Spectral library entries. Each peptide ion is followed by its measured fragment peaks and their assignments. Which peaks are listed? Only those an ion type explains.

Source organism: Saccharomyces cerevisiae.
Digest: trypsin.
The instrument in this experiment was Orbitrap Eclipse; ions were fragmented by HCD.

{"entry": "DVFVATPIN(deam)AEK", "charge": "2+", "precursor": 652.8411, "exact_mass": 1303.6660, "peaks": [[187.106, 5566, "a2"], [215.101, 4805, "b2"], [219.148, 3389, "int VF-CO"], [247.143, 1893, "int VF"], [316.114, 1074, "int N(deam)AE"], [347.191, 902, "y3"], [362.170, 6294, "b3"], [461.235, 1464, "b4"], [462.225, 920, "y4"], [536.790, 690, "y10-H2O²⁺"], [672.356, 6245, "y6"], [773.404, 3909, "y7"], [825.439, 1362, "b8-H2O"], [826.431, 1854, "y8-H2O"], [843.455, 3157, "b8"], [844.441, 10000, "y8"], [943.511, 4092, "y9"], [1090.580, 2534, "y10"]]}
Confidence: very likely, 95%

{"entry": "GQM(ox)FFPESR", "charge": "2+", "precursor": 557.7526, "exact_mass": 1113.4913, "peaks": [[169.060, 2472, "b2-NH3"], [186.086, 2794, "b2"], [262.149, 2518, "y2"], [333.122, 1831, "b3"], [488.244, 10000, "y4"], [635.313, 5386, "y5"], [782.380, 7177, "y6"], [865.412, 3765, "y7-CH4SO"], [929.409, 3834, "y7"]]}
Confidence: near certain, 99%

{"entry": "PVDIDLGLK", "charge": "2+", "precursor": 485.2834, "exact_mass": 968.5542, "peaks": [[169.133, 7437, "a2"], [197.126, 2417, "b2"], [317.218, 1681, "y3"], [430.304, 3076, "y4"], [658.415, 1941, "y6"], [773.439, 10000, "y7"], [872.500, 4434, "y8"]]}
Confidence: near certain, 99%

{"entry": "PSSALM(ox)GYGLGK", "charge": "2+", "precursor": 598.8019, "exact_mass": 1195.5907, "peaks": [[157.097, 4081, "a2"], [185.091, 4992, "b2"], [204.134, 3468, "y2"], [254.113, 2595, "b3-H2O"], [272.124, 2359, "b3"], [343.159, 2742, "b4"], [374.240, 3103, "y4"], [427.726, 1651, "y8²⁺"], [566.803, 3158, "prec-CH4SO²⁺"], [594.323, 5860, "y6"], [677.358, 3151, "y7-CH4SO"], [741.354, 4827, "y7"], [854.438, 4848, "y8"], [880.390, 1802, "b9"], [925.480, 2780, "y9"], [948.510, 5670, "y10-CH4SO"], [1012.511, 8238, "y10"], [1035.546, 4566, "y11-CH4SO"], [1099.541, 10000, "y11"]]}
Confidence: near certain, 99%